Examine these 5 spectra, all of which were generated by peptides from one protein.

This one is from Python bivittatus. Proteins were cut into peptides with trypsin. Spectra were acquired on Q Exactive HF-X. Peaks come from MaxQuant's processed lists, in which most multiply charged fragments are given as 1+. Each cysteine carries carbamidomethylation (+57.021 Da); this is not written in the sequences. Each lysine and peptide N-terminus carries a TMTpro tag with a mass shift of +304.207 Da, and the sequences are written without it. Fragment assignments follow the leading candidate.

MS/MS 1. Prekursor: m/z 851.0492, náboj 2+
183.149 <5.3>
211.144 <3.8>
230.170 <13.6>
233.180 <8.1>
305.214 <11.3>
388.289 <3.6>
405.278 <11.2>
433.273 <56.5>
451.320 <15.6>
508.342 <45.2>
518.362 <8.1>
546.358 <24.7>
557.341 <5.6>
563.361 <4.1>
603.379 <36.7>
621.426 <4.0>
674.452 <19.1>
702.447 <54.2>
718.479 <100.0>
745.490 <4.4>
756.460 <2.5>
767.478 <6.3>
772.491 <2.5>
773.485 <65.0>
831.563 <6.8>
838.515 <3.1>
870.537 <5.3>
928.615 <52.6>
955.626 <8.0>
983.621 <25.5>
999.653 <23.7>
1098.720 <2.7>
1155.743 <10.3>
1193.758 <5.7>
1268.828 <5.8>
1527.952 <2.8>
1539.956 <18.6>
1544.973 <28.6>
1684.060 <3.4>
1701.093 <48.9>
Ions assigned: 183.15 int PL-CO; 211.14 int PL; 305.21 cleaved tag; 405.28 a1; 433.27 b1; 451.32 y1; 508.34 y2; 518.36 a2; 546.36 b2; 603.38 b3; 621.43 y3; 674.45 a4; 702.45 b4; 718.48 y4; 745.49 a5; 756.46 b5-NH3; 773.49 b5; 831.56 y5; 870.54 b6; 928.62 y6; 955.63 a7; 983.62 b7; 999.65 y7; 1098.72 y8; 1155.74 y9; 1193.76 b9; 1268.83 y10; 1701.09 p
Peptide call: QIGVAPLPIGK
Estimated confidence: 0.99

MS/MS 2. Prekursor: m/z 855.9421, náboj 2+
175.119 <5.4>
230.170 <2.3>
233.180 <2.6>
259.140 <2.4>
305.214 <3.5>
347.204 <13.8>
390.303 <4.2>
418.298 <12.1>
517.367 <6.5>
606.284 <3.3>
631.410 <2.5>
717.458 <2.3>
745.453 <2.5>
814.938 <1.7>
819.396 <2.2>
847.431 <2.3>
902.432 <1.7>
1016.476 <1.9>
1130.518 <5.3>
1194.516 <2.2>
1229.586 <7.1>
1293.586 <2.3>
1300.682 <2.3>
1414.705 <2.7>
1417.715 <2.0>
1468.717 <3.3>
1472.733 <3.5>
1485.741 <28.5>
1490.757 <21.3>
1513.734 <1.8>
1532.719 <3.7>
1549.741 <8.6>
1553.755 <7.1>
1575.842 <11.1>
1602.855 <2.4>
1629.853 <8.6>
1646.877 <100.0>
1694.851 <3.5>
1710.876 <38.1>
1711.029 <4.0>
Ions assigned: 175.12 y1; 259.14 y2-NH3; 305.21 cleaved tag; 347.20 y3; 390.30 a1; 418.30 b1; 517.37 b2; 606.28 y6; 631.41 b3; 717.46 a4; 745.45 b4; 819.40 y8; 847.43 p-NH3++; 902.43 y9-CH4SO; 1016.48 y10-CH4SO; 1130.52 y11-CH4SO; 1194.52 y11; 1229.59 y12-CH4SO; 1293.59 y12; 1300.68 b10-CH4SO; 1417.72 b11-H2O; 1710.88 p
Peptide call: LVNNM(ox)NVGSDATR
Estimated confidence: 0.99

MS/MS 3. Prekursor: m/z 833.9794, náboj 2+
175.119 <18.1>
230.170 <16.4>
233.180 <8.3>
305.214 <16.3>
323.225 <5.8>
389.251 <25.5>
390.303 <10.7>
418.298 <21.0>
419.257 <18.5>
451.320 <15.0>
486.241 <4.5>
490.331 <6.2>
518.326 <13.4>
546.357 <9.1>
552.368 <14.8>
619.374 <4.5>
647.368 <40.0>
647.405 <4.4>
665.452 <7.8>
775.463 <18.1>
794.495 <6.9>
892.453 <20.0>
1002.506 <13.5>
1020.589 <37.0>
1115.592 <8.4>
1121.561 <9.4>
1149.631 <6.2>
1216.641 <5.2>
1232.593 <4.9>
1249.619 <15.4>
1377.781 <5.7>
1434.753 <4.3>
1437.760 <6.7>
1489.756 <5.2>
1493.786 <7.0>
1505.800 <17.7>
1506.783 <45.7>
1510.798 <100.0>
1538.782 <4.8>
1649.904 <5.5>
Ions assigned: 305.21 cleaved tag; 419.26 b1; 451.32 y1; 490.33 a2; 518.33 b2; 552.37 y2; 619.37 a3; 647.37 b3; 665.45 y3; 794.50 y4; 1002.51 b6; 1020.59 y6; 1115.59 b7; 1149.63 y7; 1216.64 b8
Peptide call: NVEPEEITK
Estimated confidence: 0.99

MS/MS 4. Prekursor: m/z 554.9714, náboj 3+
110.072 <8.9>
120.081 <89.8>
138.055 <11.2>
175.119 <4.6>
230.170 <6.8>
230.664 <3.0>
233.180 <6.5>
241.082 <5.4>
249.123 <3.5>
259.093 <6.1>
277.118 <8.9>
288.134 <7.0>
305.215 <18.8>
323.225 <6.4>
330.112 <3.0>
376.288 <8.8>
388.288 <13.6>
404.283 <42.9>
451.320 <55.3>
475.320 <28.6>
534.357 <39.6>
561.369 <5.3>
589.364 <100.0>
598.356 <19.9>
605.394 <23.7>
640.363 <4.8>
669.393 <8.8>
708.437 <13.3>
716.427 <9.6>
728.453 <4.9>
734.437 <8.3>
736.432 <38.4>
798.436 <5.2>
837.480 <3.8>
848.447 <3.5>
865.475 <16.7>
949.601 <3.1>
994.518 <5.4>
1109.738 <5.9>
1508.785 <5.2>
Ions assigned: 120.08 imm(F); 241.08 int EE-H2O; 249.12 int FE-CO; 259.09 int EE; 277.12 int FE; 305.22 cleaved tag; 376.29 a1; 404.28 b1; 451.32 y1; 475.32 b2; 534.36 y2-CH4SO; 561.37 a3; 589.36 b3; 598.36 y2; 605.39 y3-CH4SO; 669.39 y3; 708.44 a4; 734.44 y4-CH4SO; 736.43 b4; 798.44 y4; 837.48 a5; 848.45 b5-NH3; 865.48 b5; 994.52 b6
Peptide call: VANFEEAM(ox)K
Estimated confidence: 0.99

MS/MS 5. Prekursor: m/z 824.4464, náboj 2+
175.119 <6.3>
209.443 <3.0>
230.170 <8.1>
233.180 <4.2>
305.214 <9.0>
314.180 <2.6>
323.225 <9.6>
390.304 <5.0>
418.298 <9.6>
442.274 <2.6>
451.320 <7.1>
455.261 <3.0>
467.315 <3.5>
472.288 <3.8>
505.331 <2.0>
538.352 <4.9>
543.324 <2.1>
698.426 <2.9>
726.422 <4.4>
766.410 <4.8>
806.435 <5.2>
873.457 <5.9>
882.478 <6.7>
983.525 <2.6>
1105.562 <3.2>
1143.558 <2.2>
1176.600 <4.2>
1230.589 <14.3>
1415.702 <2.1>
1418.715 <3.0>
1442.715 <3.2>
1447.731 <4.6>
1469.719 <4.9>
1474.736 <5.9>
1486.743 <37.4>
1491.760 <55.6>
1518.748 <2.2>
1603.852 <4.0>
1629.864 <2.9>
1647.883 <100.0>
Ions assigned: 175.12 y1; 305.21 cleaved tag; 390.30 a1; 418.30 b1; 455.26 y4-NH3; 472.29 y4; 505.33 b2; 543.32 y5; 766.41 b4; 882.48 y8; 983.53 y9; 1105.56 b7; 1143.56 y10; 1176.60 b8; 1230.59 y11; 1647.88 p
Peptide call: ISCTPNQAPTVR
Estimated confidence: 0.99

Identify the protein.
Collagen alpha-3(VI) chain isoform X1 (COL6A3, A0A9F5IM57).